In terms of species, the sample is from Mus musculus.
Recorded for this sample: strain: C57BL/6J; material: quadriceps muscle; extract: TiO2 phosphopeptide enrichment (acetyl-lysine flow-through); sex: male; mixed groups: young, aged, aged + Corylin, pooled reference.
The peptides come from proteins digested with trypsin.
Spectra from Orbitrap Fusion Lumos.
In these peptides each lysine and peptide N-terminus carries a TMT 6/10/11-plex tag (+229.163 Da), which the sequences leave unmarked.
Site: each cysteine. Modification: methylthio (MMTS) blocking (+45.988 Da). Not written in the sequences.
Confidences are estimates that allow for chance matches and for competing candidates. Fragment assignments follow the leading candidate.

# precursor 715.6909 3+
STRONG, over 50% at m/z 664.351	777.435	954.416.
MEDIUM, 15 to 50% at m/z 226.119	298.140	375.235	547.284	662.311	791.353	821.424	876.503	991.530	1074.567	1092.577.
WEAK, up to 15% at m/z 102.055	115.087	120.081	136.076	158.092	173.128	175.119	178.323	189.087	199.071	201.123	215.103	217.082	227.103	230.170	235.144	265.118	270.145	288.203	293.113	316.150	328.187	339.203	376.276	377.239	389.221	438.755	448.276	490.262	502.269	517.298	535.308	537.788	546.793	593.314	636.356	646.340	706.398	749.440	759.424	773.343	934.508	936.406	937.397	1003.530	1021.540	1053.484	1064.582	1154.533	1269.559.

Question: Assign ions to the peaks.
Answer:
ion	m/z
y1 +R	175.119
y2 +I	288.203
y3 +S	375.235
y4 +D	490.262
y5 +G	547.284
y6 +D	662.311
y7 +E	791.353
y8 +Y	954.416
y9 +V	1053.484
y10 +T	1154.533
y11 +D	1269.559
b1 +F	377.239
b2 +A	448.276
b3 +S	535.308
b4 +E	664.351
b5 +I	777.435
b6 +V	876.503
b7 +D	991.530
b8 +T	1092.577
y1-NH3	158.092
y7-H2O	773.343
y8-H2O	936.406
y8-NH3	937.397
b3-H2O	517.298
b4-H2O	646.340
b5-H2O	759.424
b8-H2O	1074.567
a4	636.356
a5	749.440
a8	1064.582
internal TV-CO	173.128
internal SE-CO	189.087
internal SE-H2O	199.071
internal TV	201.123
internal VD	215.103
internal SE	217.082
internal YE-CO	265.118
internal YE	293.113
internal VDT-H2O	298.140
internal VDT	316.150
internal IVD	328.187
imm(E)	102.055
imm(F)	120.081
imm(Y)	136.076
whole tag	230.170

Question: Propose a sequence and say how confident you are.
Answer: FASEIVDTVYEDGDSIR (99%)

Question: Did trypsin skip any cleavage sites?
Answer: Zero missed sites.

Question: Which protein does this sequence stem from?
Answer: Collagen alpha-3(VI) chain (Col6a3, E9PWQ3), residues 1658 to 1674.

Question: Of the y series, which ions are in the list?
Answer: y1, y2, y3, y4, y5, y6, y7, y8, y9, y10 and y11.

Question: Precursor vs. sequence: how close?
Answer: Using the theoretical m/z of 715.6898, one obtains an error of +1.5 ppm.